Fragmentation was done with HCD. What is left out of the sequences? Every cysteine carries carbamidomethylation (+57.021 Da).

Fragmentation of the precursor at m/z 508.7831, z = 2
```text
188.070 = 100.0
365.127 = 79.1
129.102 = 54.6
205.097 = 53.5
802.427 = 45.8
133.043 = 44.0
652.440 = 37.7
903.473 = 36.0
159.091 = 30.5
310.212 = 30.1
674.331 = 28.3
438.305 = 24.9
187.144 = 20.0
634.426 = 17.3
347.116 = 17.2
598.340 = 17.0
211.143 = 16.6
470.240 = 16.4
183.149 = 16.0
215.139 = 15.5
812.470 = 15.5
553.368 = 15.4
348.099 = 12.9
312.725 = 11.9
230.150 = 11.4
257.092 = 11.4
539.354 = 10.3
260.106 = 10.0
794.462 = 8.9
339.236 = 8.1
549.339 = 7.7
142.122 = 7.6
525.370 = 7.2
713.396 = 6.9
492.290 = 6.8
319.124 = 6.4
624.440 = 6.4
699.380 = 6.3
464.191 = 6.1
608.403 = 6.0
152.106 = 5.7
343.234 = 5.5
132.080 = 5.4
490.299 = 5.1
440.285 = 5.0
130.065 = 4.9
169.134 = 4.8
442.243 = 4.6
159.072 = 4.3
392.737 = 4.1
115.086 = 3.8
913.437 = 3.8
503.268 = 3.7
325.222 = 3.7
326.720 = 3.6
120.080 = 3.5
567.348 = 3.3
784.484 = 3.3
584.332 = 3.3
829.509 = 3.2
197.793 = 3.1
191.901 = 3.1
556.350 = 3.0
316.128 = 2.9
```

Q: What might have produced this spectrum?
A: LTKPIVCW [secure]

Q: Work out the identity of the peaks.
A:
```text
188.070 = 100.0 [?]
365.127 = 79.1 [y2]
129.102 = 54.6 [?]
205.097 = 53.5 [y1]
802.427 = 45.8 [y6]
133.043 = 44.0 [Imm-C(cam)]
652.440 = 37.7 [b6]
903.473 = 36.0 [y7]
159.091 = 30.5 [Imm-W]
310.212 = 30.1 [internal-PIV]
674.331 = 28.3 [y5]
438.305 = 24.9 [internal-KPIV]
187.144 = 20.0 [a2]
634.426 = 17.3 [b6-18]
347.116 = 17.2 [y2-18]
598.340 = 17.0 [?]
211.143 = 16.6 [internal-PI]
470.240 = 16.4 [internal-PIVC]
183.149 = 16.0 [internal-PI-28]
215.139 = 15.5 [b2]
812.470 = 15.5 [b7]
553.368 = 15.4 [b5]
348.099 = 12.9 [?]
312.725 = 11.9 [?]
230.150 = 11.4 [internal-TK]
257.092 = 11.4 [?]
539.354 = 10.3 [?]
260.106 = 10.0 [internal-VC]
794.462 = 8.9 [b7-18]
339.236 = 8.1 [internal-KPI]
549.339 = 7.7 [?]
142.122 = 7.6 [?]
525.370 = 7.2 [a5]
713.396 = 6.9 [?]
492.290 = 6.8 [?]
319.124 = 6.4 [?]
624.440 = 6.4 [a6]
699.380 = 6.3 [?]
464.191 = 6.1 [y3]
608.403 = 6.0 [?]
152.106 = 5.7 [?]
343.234 = 5.5 [b3]
132.080 = 5.4 [?]
490.299 = 5.1 [?]
440.285 = 5.0 [b4]
130.065 = 4.9 [?]
169.134 = 4.8 [?]
442.243 = 4.6 [?]
159.072 = 4.3 [?]
392.737 = 4.1 [?]
115.086 = 3.8 [?]
913.437 = 3.8 [?]
503.268 = 3.7 [?]
325.222 = 3.7 [b3-18]
326.720 = 3.6 [b6^2]
120.080 = 3.5 [?]
567.348 = 3.3 [?]
784.484 = 3.3 [?]
584.332 = 3.3 [?]
829.509 = 3.2 [?]
197.793 = 3.1 [?]
191.901 = 3.1 [?]
556.350 = 3.0 [?]
316.128 = 2.9 [?]
```